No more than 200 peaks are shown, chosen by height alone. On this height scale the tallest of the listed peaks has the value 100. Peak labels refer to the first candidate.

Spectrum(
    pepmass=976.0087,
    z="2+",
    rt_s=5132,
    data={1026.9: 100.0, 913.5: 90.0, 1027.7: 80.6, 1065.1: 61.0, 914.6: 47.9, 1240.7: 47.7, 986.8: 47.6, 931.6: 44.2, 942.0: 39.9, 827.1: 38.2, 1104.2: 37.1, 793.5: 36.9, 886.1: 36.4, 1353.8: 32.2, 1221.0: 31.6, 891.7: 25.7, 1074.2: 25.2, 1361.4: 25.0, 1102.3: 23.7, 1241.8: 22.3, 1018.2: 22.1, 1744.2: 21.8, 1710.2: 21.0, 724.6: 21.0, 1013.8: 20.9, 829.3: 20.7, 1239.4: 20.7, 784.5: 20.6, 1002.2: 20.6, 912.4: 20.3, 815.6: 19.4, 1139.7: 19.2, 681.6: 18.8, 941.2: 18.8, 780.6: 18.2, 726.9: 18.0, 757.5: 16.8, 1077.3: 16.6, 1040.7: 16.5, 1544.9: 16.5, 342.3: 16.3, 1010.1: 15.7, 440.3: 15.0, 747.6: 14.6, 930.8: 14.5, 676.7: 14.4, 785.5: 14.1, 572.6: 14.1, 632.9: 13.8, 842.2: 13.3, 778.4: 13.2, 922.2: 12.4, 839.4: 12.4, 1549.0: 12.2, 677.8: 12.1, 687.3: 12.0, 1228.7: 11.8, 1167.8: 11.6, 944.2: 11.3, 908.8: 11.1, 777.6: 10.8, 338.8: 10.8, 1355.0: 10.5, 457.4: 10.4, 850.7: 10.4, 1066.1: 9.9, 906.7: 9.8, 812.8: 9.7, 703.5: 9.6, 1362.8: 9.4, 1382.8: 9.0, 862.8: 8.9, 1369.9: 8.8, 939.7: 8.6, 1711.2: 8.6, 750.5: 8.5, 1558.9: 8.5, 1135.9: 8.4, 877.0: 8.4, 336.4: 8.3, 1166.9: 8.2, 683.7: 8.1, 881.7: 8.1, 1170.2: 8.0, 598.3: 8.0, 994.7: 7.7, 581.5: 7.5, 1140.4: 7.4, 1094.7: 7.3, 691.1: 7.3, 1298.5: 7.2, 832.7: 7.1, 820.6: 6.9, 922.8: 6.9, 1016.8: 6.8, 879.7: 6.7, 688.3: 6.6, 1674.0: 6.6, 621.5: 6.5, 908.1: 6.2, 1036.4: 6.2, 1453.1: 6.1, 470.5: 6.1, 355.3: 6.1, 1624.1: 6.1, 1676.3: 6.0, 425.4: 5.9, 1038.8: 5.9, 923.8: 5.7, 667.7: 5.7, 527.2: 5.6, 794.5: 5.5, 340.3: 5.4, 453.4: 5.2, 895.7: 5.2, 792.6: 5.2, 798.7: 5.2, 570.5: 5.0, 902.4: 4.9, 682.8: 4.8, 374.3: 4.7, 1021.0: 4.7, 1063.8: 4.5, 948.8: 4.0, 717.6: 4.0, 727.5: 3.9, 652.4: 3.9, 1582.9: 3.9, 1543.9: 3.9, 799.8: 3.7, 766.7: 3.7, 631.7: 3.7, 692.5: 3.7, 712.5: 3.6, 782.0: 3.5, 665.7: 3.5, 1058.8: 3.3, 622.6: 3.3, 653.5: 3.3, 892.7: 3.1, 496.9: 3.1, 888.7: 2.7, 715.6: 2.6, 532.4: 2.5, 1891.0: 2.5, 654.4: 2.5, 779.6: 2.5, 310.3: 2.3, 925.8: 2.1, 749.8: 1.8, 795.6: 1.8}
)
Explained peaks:
621.5  y5
784.5  y6 +Y
913.5  y7 +E
1026.9  y8 +L
1139.7  y9 +L
1240.7  y10 +T
1353.8  y11 +I
598.3  b5
812.8  b7 +IT
925.8  b8 +L
1038.8  b9 +L
1167.8  b10 +E
1674.0  b14
374.3  y3-NH3
581.5  b5-NH3
908.8  b8-NH3
1543.9  b13-NH3
342.3  a3
457.4  a4
683.7  a6
622.6  y5 iso1
914.6  y7 iso1
1027.7  y8 iso1
1241.8  y10 iso1
1355.0  y11 iso1
Match: LQQDIITLLEYDDLMK [firm, 99%]
Modified residues: none
Chemical formula: C87H143N19O29S
Explained intensity: 28%
Cleavages seen: 8 of 15
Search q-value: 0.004
Termini: one end was not made by the enzyme

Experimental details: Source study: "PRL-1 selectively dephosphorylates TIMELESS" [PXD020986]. Organism(s): Drosophila melanogaster. Protease: trypsin. Fragmentation: CID; instrument: LTQ Orbitrap Elite. MS2 resolution: low (0.5 m/z tolerance).